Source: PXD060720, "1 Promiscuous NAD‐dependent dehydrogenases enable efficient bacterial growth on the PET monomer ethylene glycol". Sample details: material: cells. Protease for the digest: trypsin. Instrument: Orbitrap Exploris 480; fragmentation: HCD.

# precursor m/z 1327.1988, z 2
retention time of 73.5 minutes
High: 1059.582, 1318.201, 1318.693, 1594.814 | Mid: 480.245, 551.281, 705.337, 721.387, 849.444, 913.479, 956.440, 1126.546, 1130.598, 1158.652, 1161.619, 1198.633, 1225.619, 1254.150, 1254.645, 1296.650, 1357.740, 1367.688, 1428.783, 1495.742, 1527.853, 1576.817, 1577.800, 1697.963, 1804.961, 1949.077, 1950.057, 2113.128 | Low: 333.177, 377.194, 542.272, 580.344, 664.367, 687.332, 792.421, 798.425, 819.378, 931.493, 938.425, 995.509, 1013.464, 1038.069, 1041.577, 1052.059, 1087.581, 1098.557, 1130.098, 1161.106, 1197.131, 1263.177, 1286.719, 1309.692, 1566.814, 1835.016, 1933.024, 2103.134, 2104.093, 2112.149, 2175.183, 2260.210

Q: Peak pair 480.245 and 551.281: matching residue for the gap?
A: Delta = 71.036; match: alanine (A) (residue mass 71.037).

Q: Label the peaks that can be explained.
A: 1059.58: y11, 1318.69: precursor-17^2, 1594.81: b15, 1318.20: precursor-18^2, 721.39: y7, 849.44: y9, 1254.65: b25^2 13C, 551.28: y5, 1495.74: b14, 480.25: y4, 1225.62: b11, 1198.63: y24^2, 956.44: b8, 1126.55: b10, 1428.78: y15, 1158.65: y12, 1697.96: y18, 1367.69: b13, 1576.82: b15-18, 1527.85: y16, 1357.74: y14, 1296.65: b12, 1577.80: b15-17, 1254.15: b25^2, 1949.08: y21, 1130.60: y23^2 13C, 705.34: b5, 1804.96: b17, 1566.81: a15, 792.42: y8, 1087.58: b22^2, 542.27: b4, 1835.02: y19, 1933.02: b19, 1286.72: y13, 819.38: b7, 1052.06: b21^2, 1041.58: y11-18, 1161.11: b23^2, 938.43: b8-18, 664.37: y6, 333.18: y3, 1130.10: y23^2, 377.19: b3-18, 687.33: b5-18, 1013.46: b9, 2112.15: y22, 995.51: b20^2, 931.49: b18^2, 2103.13: b21

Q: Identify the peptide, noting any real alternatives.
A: EKHFYGGHGIVAAQVPLGAGLAFADK, probability 98%

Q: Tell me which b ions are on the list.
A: b4, b5, b7, b8, b9, b10, b11, b12, b13, b14, b15, b17, b18, b19, b20, b21, b22, b23 and b25.

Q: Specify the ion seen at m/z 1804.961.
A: Peak at m/z 1804.961, assigned b17: the first 17 residues (EKHFYGGHGIVAAQVPL), charge 1+.

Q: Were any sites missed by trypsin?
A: Missed after K2; count 1.

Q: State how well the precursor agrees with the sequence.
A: With a calculated m/z of 1327.1979, the error comes to +0.7 ppm.